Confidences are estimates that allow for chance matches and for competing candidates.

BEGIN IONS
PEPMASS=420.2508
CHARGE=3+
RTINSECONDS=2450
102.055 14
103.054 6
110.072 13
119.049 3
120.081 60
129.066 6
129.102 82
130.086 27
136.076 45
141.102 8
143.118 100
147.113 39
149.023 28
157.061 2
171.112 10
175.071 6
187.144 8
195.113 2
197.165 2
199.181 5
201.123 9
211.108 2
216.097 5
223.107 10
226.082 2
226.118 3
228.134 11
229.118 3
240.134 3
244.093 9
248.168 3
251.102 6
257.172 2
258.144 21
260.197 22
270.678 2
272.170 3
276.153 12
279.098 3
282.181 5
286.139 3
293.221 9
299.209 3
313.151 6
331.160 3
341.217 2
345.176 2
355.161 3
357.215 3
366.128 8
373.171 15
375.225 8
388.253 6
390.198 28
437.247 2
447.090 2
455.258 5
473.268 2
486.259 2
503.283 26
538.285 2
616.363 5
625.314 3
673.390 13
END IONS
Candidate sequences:
* [+57.0215]-LKSSIGLINEK, fairly confident, 85%
Elemental formula: C55H99N15O18 | Matched intensity: 61% | Organism: Homo sapiens | Order taken from the database: none
Fragment ions: 147.113 [y1 +K] | 276.153 [y2 +E] | 390.198 [y3 +N] | 503.283 [y4 +I] | 616.363 [y5 +L] | 673.390 [y6 +G] | 437.247 [y8^2 +SI] | 171.112 [b1 +[+57.0215]-L] | 299.209 [b2 +K] | 473.268 [b4 +SS] | 129.102 [y1-H2O] | 130.086 [y1-NH3] | 258.144 [y2-H2O] | 373.171 [y3-NH3] | 486.259 [y4-NH3] | 282.181 [b2-NH3] | 141.102 [b2-H2O^2] | 455.258 [b4-H2O] | 228.134 [b4-H2O^2] | 143.118 [a1] | 157.061 [int. SS-H2O] | 175.071 [int. SS] | 201.123 [int. SI] | 216.097 [int. NE-CO] | 226.082 [int. NE-H2O] | 244.093 [int. NE] | 341.217 [int. LIN] | 345.176 [int. SSIG] | 102.055 [Imm-E]

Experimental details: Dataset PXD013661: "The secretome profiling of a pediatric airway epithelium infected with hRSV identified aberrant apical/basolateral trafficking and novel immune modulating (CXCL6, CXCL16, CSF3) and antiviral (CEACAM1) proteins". The sample was taken from Homo sapiens. TCA/acetone precipitation, RapiGest, reduction/alkylation, trypsin digestion, C18 stage-tip desalting; nanoLC (C18, 90 min gradient) on Q Exactive, data-dependent HCD, label-free. The sample: material: well-differentiated pediatric bronchial epithelial cell culture secretome; time: 96 hours post-infection. Digestion protease: trypsin. Fragmentation by HCD; spectra measured on Q Exactive.